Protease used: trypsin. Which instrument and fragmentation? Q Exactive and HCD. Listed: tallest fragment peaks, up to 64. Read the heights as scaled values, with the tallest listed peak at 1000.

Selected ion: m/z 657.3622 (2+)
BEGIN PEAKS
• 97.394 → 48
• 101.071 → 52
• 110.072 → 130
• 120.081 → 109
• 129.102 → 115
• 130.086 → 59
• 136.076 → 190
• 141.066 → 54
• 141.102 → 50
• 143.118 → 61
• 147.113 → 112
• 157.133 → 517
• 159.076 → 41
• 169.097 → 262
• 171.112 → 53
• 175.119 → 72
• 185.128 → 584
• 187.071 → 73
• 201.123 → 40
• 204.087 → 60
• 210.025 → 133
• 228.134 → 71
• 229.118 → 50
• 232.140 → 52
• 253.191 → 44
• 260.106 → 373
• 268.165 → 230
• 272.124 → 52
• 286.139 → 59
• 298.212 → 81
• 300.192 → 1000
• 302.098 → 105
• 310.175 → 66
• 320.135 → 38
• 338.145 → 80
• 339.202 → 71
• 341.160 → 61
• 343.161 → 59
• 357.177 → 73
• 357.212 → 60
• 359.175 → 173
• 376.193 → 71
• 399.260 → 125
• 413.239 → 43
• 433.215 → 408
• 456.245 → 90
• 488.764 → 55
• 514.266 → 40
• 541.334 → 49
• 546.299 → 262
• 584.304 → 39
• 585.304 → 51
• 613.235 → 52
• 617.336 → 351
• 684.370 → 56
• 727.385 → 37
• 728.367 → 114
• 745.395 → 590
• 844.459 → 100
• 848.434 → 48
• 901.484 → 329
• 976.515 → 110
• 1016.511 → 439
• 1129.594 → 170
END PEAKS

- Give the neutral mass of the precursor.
  It comes to 1312.710 Da, via (m/z − 1.00728) × 2.

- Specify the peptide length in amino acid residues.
  It has 14 residues.

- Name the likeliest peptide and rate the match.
  ALLDGVQALGGSGR
Estimated probability: 0.99

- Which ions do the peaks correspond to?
  immonium Q = 101.07, int(LG-CO) = 143.12, a2 = 157.13, int(LG) = 171.11, y1 = 175.12, b2 = 185.13, int(LD-CO) = 201.12, int(VQ) = 228.13, int(LD) = 229.12, y2 = 232.14, int(DGV) = 272.12, int(LDG) = 286.14, b3 = 298.21, y4 = 376.19, b4 = 413.24, y5 = 433.22, y6 = 546.30, y7 = 617.34, y8-H2O = 727.39, y8-NH3 = 728.37, y8 = 745.40, y9 = 844.46, y10 = 901.48, y11 = 1016.51, y12 = 1129.59